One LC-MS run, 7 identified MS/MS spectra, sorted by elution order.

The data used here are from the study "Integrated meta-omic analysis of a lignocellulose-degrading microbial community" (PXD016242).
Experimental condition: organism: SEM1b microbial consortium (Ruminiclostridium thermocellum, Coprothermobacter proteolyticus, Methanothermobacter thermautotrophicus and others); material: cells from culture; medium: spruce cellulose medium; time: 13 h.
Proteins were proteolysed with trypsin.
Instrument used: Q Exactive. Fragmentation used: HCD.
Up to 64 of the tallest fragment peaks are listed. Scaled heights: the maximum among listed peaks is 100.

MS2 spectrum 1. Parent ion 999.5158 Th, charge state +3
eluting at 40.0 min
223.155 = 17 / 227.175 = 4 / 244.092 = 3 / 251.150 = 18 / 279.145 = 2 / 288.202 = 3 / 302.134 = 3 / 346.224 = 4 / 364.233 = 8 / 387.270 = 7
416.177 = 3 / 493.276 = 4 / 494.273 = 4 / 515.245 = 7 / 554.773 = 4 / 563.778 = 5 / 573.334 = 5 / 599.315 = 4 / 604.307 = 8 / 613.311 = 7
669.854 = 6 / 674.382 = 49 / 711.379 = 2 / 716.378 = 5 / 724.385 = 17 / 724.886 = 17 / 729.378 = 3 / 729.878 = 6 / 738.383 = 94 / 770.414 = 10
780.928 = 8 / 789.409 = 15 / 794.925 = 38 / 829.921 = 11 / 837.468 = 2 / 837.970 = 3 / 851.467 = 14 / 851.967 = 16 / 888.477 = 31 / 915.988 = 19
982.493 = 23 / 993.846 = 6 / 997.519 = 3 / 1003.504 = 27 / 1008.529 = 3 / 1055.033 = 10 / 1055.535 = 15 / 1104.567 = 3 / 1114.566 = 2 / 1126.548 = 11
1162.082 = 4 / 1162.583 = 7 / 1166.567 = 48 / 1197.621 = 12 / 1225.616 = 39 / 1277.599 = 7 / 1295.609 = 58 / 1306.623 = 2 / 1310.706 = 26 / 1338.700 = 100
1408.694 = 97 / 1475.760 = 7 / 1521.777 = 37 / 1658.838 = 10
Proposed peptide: TAENVVRPDGSVVHIIEYDIDTGEVIR
Estimated confidence: 0.90
Other candidates: nothing close
Mods: none
Share of listed intensity explained: 23%
Peak annotations:
y6: 674.382
b12: 1225.616
b9: 982.493
y7: 789.409
a12: 1197.621
b11: 1126.548
b7: 770.414
internal-HII: 364.233
b12-18^2: 604.307
b12^2: 613.311
b21^2+i: 1162.583
b5: 515.245
y3: 387.270
precursor-17^3: 993.846
y5: 573.334
b11^2: 563.778
internal-HIIE: 493.276
b11-18^2: 554.773
b21^2: 1162.082
b20^2: 1104.567
b4: 416.177
y2: 288.202
b3: 302.134

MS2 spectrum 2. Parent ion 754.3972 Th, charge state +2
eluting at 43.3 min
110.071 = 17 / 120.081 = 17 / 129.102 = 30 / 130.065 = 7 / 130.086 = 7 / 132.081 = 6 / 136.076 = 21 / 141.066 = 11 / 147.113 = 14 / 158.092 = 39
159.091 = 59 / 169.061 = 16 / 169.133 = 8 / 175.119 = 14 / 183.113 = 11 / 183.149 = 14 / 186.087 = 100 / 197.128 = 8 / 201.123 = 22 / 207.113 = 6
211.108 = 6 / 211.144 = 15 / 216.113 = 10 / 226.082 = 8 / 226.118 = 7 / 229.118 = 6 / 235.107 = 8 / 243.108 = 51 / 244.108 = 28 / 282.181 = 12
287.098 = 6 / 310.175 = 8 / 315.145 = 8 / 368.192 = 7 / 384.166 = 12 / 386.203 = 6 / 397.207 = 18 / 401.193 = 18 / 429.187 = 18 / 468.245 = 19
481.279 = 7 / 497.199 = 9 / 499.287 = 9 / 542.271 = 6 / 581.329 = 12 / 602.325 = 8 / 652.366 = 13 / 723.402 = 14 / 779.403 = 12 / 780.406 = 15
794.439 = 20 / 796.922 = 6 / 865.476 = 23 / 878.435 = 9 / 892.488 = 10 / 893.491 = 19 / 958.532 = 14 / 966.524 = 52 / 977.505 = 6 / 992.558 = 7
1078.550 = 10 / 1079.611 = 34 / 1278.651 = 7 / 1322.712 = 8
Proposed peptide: NAGWLTAAAALASYK
Estimated confidence: 0.99
Other candidates: nothing close
Mods: none
Share of listed intensity explained: 64%
Peak annotations:
b2: 186.087
imm W: 159.091
y10: 966.524
b3: 243.108
a2: 158.092
y11: 1079.611
y1-18: 129.102
internal-GW: 244.108
y9: 865.476
imm Y: 136.076
y8: 794.439
y4: 468.245
y3: 397.207
a4: 401.193
b4: 429.187
b2-17: 169.061
y7: 723.402
y1: 147.113
y6: 652.366
y5: 581.329
internal-GW-28: 216.113
internal-AGW: 315.145
y13: 1322.712
y2: 310.175
b3-17: 226.082
y1-17: 130.086
b5: 542.271

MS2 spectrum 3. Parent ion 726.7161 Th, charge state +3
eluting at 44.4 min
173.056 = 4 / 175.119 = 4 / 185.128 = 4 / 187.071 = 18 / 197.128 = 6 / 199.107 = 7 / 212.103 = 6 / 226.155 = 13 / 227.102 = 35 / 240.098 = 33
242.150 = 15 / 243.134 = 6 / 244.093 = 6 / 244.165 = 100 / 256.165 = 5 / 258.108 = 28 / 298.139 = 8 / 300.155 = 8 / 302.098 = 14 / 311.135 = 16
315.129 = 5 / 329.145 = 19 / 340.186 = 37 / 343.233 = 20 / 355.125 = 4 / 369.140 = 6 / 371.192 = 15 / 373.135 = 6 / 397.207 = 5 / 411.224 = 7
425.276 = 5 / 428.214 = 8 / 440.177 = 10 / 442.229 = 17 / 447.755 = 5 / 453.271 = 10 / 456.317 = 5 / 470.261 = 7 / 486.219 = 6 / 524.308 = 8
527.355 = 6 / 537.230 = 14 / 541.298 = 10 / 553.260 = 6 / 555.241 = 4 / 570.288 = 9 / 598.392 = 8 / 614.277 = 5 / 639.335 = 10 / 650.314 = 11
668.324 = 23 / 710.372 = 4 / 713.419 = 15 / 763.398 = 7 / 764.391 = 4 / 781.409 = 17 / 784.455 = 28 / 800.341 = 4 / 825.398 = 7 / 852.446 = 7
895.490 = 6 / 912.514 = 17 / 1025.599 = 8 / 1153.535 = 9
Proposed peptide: QQAPNLLSDGELQADAALVPK
Estimated confidence: 0.99
Other candidates: nothing close
Mods: none
Share of listed intensity explained: 51%
Peak annotations:
y2: 244.165
b2-17: 240.098
y8: 784.455
internal-ADA: 258.108
y3: 343.233
internal-ADAA: 329.145
y9: 912.514
internal-ELQA: 442.229
b3-17: 311.135
internal-ELQ: 371.192
y7: 713.419
internal-DGE: 302.098
y2-18: 226.155
internal-GEL: 300.155
y6: 598.392
internal-GELQ: 428.214
y10: 1025.599
y9-17: 895.490
y5: 527.355
internal-AAL: 256.165
y9-18^2: 447.755
internal-QAD: 315.129
y4: 456.317

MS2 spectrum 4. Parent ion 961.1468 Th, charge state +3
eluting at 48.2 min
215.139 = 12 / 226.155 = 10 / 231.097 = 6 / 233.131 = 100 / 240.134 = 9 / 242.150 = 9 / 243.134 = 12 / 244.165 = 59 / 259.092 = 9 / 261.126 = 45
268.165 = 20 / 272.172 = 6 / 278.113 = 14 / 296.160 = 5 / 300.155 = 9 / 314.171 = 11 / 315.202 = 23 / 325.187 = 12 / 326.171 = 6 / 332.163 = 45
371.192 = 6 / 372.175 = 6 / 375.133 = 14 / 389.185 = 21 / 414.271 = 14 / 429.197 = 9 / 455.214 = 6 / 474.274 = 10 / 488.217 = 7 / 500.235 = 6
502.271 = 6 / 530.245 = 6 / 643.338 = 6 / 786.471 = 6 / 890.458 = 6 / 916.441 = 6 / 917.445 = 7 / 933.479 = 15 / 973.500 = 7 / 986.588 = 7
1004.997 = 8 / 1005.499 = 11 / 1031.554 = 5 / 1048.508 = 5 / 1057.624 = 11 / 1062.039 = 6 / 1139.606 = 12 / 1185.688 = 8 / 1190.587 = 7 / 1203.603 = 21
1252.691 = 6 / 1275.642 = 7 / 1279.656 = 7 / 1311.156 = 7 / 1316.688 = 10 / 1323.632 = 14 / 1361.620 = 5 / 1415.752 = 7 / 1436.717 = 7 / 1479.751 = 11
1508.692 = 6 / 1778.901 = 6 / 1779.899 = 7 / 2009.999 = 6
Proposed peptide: M(ox)IAGLEEITEGELYIGDKLM(ox)NDVAPK
Estimated confidence: 0.99
Other candidates: nothing close
Mods: oxidation on M1 and oxidation on M20
Share of listed intensity explained: 72%
Peak annotations:
a2: 233.131
y2: 244.165
b3: 332.163
b2: 261.126
y3: 315.202
y11: 1203.603
b4: 389.185
b3-64: 268.165
y4: 414.271
b4-64: 325.187
internal-IT: 215.139
internal-LE: 243.134
y11-64: 1139.606
y18^2+i: 1005.499
y13: 1479.751
y2-18: 226.155
y12: 1316.688
a5: 474.274
internal-EE: 259.092
internal-GLE: 300.155
internal-IAG: 242.150
internal-GLEE: 429.197
y18^2: 1004.997
y13-64: 1415.752
y16+i: 1779.899
y21^2: 1190.587
y24^2: 1311.156
y23^2: 1275.642
internal-LEE: 372.175
y12-64: 1252.691
internal-AGLE: 371.192
y6: 643.338
internal-TE: 231.097
b5: 502.271
y16: 1778.901
y9: 1031.554

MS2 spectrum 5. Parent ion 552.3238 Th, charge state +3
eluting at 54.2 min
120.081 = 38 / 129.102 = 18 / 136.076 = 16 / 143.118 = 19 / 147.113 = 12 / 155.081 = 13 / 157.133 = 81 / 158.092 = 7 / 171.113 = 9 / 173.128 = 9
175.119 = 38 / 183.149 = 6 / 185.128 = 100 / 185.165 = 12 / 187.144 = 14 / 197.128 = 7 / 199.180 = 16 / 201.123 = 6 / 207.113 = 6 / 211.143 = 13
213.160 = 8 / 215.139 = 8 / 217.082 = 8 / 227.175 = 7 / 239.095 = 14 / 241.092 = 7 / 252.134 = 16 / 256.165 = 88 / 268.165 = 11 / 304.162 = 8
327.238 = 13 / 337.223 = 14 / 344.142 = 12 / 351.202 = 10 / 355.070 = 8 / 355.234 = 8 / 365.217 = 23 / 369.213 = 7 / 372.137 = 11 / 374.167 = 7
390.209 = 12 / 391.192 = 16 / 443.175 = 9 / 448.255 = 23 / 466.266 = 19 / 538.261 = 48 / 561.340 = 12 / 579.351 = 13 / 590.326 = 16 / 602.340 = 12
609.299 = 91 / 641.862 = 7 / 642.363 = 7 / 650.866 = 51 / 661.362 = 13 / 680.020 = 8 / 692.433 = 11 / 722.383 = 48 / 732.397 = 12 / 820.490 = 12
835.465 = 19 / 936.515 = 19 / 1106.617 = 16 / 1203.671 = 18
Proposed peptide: ALAVPPGLTLLAFSER
Estimated confidence: 0.99
Other candidates: nothing close
Mods: none
Share of listed intensity explained: 78%
Peak annotations:
b2: 185.128
y5: 609.299
b3: 256.165
a2: 157.133
y12^2: 650.866
y6: 722.383
y4: 538.261
y1: 175.119
imm F: 120.081
internal-AVPP: 365.217
internal-PPGLT: 466.266
y7: 835.465
internal-AV-28: 143.118
y8: 936.515
y11: 1203.671
y10: 1106.617
y3: 391.192
internal-LL-28: 199.180
internal-PPG: 252.134
internal-LT-28: 187.144
b4-18: 337.223
a4: 327.238
internal-PG: 155.081
internal-PPGLTL: 579.351
b9: 820.490
y11^2: 602.340
internal-AVP: 268.165
internal-VPPG: 351.202
internal-AV: 171.113
y2: 304.162
b4: 355.234
internal-LT: 215.139
internal-SE: 217.082
internal-PGLT: 369.213
internal-LL: 227.175
y12-18^2+i: 642.363
internal-VP: 197.128
y3-17: 374.167
y12-18^2: 641.862
y1-17: 158.092

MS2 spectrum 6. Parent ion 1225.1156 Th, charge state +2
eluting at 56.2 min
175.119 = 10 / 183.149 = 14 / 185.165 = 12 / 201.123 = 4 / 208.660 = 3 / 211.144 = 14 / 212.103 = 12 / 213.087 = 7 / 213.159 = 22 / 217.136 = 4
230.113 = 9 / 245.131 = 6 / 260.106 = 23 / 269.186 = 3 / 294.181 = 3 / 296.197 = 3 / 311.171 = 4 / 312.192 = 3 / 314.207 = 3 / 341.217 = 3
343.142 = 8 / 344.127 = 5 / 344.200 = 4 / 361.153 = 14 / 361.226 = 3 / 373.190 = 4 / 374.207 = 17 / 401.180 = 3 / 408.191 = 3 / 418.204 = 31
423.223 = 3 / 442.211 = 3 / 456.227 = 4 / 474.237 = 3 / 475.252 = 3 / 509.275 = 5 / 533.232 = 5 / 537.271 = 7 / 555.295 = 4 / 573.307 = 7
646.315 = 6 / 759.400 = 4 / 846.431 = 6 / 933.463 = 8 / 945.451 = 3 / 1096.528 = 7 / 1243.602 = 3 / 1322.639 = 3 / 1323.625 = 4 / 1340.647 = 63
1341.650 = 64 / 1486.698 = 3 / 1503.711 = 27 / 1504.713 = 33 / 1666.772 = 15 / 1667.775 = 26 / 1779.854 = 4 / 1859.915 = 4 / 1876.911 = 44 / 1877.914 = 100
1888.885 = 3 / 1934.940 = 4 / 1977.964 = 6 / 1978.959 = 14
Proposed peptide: VLMQTPIYYPFYSSILDNER
Estimated confidence: 0.99
Other candidates: nothing close
Mods: none
Share of listed intensity explained: 77%
Peak annotations:
y11+i: 1341.650
y11: 1340.647
y15: 1876.911
y12+i: 1504.713
y3: 418.204
y12: 1503.711
y13+i: 1667.775
internal-MQ: 260.106
b2: 213.159
internal-PIY: 374.207
y13: 1666.772
internal-PI: 211.144
internal-MQT: 361.153
internal-PI-28: 183.149
a2: 185.165
internal-QT-18: 212.103
y1: 175.119
internal-QT: 230.113
y8: 933.463
internal-MQT-18: 343.142
b5: 573.307
y9: 1096.528
internal-PIYY: 537.271
y5: 646.315
y16: 1977.964
y7: 846.431
internal-LM: 245.131
y4: 533.232
internal-LMQ: 373.190
y11-17: 1323.625
b3: 344.200
internal-LM-28: 217.136
internal-SI: 201.123
b5-18: 555.295
y6: 759.400
y14: 1779.854
internal-SIL-18: 296.197
internal-YPF: 408.191
internal-SIL: 314.207
y3-17: 401.180
internal-TPIY: 475.252
internal-LMQT: 474.237
y11-18: 1322.639
y10: 1243.602
internal-TPI: 312.192
internal-TPI-18: 294.181

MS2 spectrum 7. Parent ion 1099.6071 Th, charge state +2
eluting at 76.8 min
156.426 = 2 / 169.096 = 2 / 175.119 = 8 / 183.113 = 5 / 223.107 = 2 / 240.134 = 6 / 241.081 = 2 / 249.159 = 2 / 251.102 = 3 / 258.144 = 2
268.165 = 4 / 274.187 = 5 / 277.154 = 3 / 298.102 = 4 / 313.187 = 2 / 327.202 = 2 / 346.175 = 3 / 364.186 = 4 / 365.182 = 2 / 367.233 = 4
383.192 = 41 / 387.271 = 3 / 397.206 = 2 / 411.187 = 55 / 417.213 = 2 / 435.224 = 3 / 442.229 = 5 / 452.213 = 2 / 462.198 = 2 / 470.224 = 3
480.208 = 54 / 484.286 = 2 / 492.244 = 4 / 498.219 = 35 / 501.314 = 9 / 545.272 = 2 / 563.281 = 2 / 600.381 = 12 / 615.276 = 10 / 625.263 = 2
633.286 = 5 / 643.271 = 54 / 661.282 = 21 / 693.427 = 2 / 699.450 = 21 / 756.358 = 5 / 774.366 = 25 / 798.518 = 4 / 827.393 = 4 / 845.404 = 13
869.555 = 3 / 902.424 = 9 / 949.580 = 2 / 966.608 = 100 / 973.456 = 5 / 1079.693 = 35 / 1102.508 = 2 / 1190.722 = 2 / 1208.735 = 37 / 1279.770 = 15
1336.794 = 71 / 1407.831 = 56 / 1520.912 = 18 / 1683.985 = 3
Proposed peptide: QEGLSYLAGAELPAVVVNIVR
Estimated confidence: 0.90
Other candidates: nothing close
Mods: none
Share of listed intensity explained: 74%
Peak annotations:
y9: 966.608
y13: 1336.794
y14: 1407.831
b4-17: 411.187
y11: 1208.735
y10: 1079.693
b5-17: 498.219
b7-17: 774.366
b6-17: 661.282
y6: 699.450
y15: 1520.912
y12: 1279.770
b8-17: 845.404
y5: 600.381
b9-17: 902.424
y4: 501.314
y1: 175.119
internal-GLS-18: 240.134
y2: 274.187
b10-17: 973.456
b3-17: 298.102
internal-PAV: 268.165
y7: 798.518
internal-LSY: 364.186
internal-PAVV: 367.233
y16: 1683.985
internal-SYLA: 435.224
internal-YL: 277.154
y3: 387.271
internal-SY: 251.102
y8: 869.555
internal-LSY-18: 346.175
y4-17: 484.286
internal-YL-28: 249.159
internal-PA: 169.096
internal-SY-28: 223.107
b2-17: 241.081
b11-17: 1102.508
internal-VVN: 313.187
y11-18: 1190.722
internal-VNI: 327.202
internal-GLS: 258.144
y9-17: 949.580